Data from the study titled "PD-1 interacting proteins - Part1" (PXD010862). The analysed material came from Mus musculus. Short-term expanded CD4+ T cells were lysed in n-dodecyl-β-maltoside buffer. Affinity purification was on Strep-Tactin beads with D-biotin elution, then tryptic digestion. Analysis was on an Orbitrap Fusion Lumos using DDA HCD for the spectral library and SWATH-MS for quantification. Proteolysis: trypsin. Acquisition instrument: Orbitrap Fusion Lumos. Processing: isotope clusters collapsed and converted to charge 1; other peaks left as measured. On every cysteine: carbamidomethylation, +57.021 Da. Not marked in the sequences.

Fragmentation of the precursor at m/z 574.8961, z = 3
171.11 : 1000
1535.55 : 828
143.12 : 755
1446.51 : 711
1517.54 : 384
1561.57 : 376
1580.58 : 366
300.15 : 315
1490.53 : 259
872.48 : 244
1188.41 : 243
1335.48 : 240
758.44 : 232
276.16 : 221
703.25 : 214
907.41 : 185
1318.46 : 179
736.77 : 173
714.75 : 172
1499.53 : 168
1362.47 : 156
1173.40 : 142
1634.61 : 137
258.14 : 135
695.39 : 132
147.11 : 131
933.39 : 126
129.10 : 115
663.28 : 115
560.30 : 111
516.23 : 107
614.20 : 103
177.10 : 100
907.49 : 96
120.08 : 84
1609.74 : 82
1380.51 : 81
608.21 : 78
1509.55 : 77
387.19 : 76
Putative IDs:
1. VAEFTTNLMEEEEK and an iron(III) ion in place of three protons (+52.911 Da), position not fixed by the fragments (prob. 0.40)
2. something unlisted (prob. 0.60)
Interpreted peaks:
b2	171.11
y12-NH3	1535.55
a2	143.12
y2	276.16
y7	907.41
y2-H2O	258.14
y1	147.11
y1-H2O	129.10
y5	663.28
y4-H2O	516.23
imm. F	120.08
y3-H2O	387.19